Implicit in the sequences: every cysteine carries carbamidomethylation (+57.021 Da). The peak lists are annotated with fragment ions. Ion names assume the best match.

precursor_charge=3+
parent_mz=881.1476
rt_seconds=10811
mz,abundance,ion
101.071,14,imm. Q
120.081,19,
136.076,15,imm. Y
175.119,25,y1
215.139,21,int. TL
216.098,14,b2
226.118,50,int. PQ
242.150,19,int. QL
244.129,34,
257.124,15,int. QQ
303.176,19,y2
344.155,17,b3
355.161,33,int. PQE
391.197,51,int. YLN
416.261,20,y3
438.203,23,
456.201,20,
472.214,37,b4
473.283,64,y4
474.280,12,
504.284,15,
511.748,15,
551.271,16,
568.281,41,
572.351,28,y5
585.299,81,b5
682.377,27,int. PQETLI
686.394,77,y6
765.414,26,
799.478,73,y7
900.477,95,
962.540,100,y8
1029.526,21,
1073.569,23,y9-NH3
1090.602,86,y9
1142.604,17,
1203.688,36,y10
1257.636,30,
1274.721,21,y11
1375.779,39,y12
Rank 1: TNQQLPQETLITALQYLNVGLQR
Posterior probability: 0.99
Not ruled out: none
PTMs: none
Theoretical neutral mass: 2640.4235 Da
Error: -1.0 ppm
Explained intensity: 72%
Bond coverage: 16 of 22
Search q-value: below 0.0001
Neutral mass: 2640.421 Da
Order not fixed by the main ion series: T1-N2, P6-I11

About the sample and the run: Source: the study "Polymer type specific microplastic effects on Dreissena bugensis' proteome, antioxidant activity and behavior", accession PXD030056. Source organism: Dreissena rostriformis bugensis. Sample conditions: material: digestive gland. Cleavage enzyme: trypsin. Acquisition instrument: Q Exactive HF-X.